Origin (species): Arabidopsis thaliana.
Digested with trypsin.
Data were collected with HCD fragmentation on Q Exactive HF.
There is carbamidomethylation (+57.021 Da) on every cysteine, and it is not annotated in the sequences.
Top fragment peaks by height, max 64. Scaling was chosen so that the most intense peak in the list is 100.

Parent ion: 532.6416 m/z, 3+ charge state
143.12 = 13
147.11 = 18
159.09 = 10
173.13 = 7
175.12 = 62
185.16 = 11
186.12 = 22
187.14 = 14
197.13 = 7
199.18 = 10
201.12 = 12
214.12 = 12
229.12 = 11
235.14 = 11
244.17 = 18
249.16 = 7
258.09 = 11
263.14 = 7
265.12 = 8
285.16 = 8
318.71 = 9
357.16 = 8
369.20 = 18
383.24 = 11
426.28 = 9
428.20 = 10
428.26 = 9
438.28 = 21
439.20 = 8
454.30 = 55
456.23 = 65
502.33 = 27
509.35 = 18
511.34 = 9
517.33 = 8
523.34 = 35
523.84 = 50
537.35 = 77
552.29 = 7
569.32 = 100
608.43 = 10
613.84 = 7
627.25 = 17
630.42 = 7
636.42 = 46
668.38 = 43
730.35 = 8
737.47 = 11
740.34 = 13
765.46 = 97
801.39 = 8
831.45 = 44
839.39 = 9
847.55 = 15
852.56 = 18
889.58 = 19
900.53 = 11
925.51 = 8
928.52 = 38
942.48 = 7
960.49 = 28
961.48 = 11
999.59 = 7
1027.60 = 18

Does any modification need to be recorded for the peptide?
No modification to report.

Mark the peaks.
- 175.12: y1
- 369.20: y3
- 456.23: y4
- 569.32: y5
- 285.16: y5²⁺
- 668.38: y6
- 831.45: y7
- 960.49: y8
- 438.28: b4
- 537.35: b5
- 636.42: b6
- 318.71: b6²⁺
- 765.46: b7
- 383.24: b7²⁺
- 928.52: b8
- 1027.60: b9
- 552.29: y5-NH3
- 942.48: y8-H2O
- 509.35: a5
- 608.43: a6
- 900.53: a8
- 999.59: a9
- 173.13: int LS-CO
- 201.12: int LS
- 229.12: int VE
- 235.14: int YV-CO
- 263.14: int YV

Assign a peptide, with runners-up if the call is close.
RIPAVVEYVLSGHR
Confidence: 0.99